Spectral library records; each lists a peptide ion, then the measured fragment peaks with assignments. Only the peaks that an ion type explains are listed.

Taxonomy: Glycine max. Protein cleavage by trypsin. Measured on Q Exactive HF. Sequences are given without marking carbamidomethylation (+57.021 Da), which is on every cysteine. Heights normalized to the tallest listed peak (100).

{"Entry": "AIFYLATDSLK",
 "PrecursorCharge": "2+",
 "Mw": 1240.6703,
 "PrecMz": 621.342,
 "peak_mz": [86.097,120.081,129.102,130.086,136.076,147.113,157.133,173.128,183.112,185.128,201.123,233.165,249.159,260.197,261.160,277.155,283.144,286.103,304.113,311.139,329.220,332.196,347.228,348.191,375.151,401.204,424.222,462.255,467.264,495.259,563.304,616.325,634.340,729.407,747.424,892.476,910.485,1057.555],
 "RelativeIntensity": [95,100,13,5,36,13,95,2,2,47,6,11,5,7,5,5,41,3,3,19,2,17,17,3,4,1,8,8,3,4,18,4,38,4,37,1,20,20],
 "assignment": ["immonium L/I","immonium F","y1-18","y1-17","immonium Y","y1","a2","int SL-28","int SL-18","b2","int SL","int IF-28","int YL-28","y2","int IF","int YL","int FY-28","int TDS-18","int TDS","int FY","y3-18","b3","y3","int YLA","int ATDS","int LATD","int IFY","y4","a4","b4","y5","y6-18","y6","y7-18","y7","y8-18","y8","y9"]}
Confidence in the match: 0.99

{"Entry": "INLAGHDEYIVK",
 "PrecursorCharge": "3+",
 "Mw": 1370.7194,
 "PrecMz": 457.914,
 "peak_mz": [110.072,129.102,130.086,136.075,147.113,157.134,167.093,185.129,195.087,200.139,211.107,228.134,228.170,245.077,246.181,253.093,266.124,293.115,299.172,310.114,359.264,381.150,382.136,406.197,408.139,439.156,452.232,480.742,516.260,522.328,545.197,572.801,621.310,651.365,766.397,960.479,996.447,1031.515],
 "RelativeIntensity": [33,76,66,24,97,12,10,7,15,100,32,71,8,4,55,10,10,2,8,11,8,10,3,3,13,10,26,24,26,11,7,7,11,8,18,19,12,21],
 "assignment": ["immonium H","y1-18","y1-17","immonium Y","y1","int LA-28","int GH-28","int LA","int GH","a2","b2-17","b2","y2-18","int DE","y2","int HD","int AGH","int EY","int NLA","int GHD","y3","int AGHD","int HDE","int EYI","int DEY","int GHDE","y7^2","y8^2","y9^2","y4","int HDEY","y10^2","y11-17^2","y5","y6","y8","b9-17","y9"]}
Confidence in the match: 0.99

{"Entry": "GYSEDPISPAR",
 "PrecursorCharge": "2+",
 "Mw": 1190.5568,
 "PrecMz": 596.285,
 "peak_mz": [84.045,86.097,102.055,136.076,173.129,175.119,183.113,193.097,201.123,217.082,221.092,290.111,332.109,343.209,430.239,640.377,755.401,884.445,971.479],
 "RelativeIntensity": [18,100,8,61,8,30,7,70,26,19,27,5,8,17,16,83,16,7,9],
 "assignment": ["immonium E-18","immonium L/I","immonium E","immonium Y","int IS-28","y1","int IS-18","a2","int IS","int SE","b2","b3-18","int SED","y3","y4","y6","y7","y8","y9"]}
Confidence in the match: 0.99

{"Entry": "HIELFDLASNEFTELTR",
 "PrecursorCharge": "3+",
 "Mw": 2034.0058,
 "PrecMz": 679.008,
 "peak_mz": [158.092,175.119,197.128,201.122,202.081,215.138,216.098,223.155,225.123,226.081,229.117,235.107,243.132,244.092,251.150,259.138,263.102,276.166,300.157,331.124,362.183,372.227,380.192,389.249,434.730,493.276,518.294,619.340,640.345,755.371,766.411,868.457,877.441,895.448,939.503,1009.502,1079.501,1096.527,1167.559],
 "RelativeIntensity": [3,30,3,16,4,6,3,29,4,4,6,5,9,13,37,5,22,17,4,11,13,3,19,23,3,34,26,66,17,100,69,31,6,37,17,22,18,34,6],
 "assignment": ["y1-17","y1","int LT-18","int DL-28","int SN","int LT","int NE-28","a2","int IE-18","int NE-18","int DL","int FD-28","int IE","int NE","b2","y2-17","int FD","y2","int DLA","int SNE","b3-18","y3-17","b3","y3","b7^2","b4","y4","y5","b5","b6","y6","b7","y7-18","y7","b8","y8","y9-17","y9","y10"]}
Confidence in the match: 0.99

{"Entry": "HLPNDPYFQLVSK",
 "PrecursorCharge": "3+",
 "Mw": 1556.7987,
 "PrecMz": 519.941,
 "peak_mz": [110.072,120.081,129.102,130.086,136.076,147.113,185.165,187.107,212.103,213.159,214.154,215.139,216.134,223.155,233.129,234.145,242.150,251.150,261.124,276.134,283.144,311.139,327.129,333.214,337.668,341.219,389.218,408.194,439.198,446.298,462.246,488.287,536.252,556.348,557.333,559.259,574.354,577.273,587.248,646.333,649.336,674.324,721.423,809.399,837.383,884.480,981.542],
 "RelativeIntensity": [27,100,22,10,77,16,5,2,7,5,4,7,9,44,18,34,6,92,7,40,3,3,23,19,3,6,28,2,6,16,17,4,5,4,9,11,10,60,6,3,4,11,36,2,8,15,2],
 "assignment": ["immonium H","immonium F","y1-18","y1-17","immonium Y","y1","int LV-28","int VS","int PN","int LV","int QL-28","y4-17^2","y2-18","a2","int PY-28","y2","int QL","b2","int PY","int FQ","int YF-28","int YF","int PND","y3","b6^2","int QLV","int FQL","int PYF","int YFQ","y4","b4","int FQLV","int PYFQ","y5-18","y5-17","b5-18","y5","b5","int PNDPY","a6","int PYFQL","b6","y6","a7","b7","y7","y8"]}
Confidence in the match: 0.99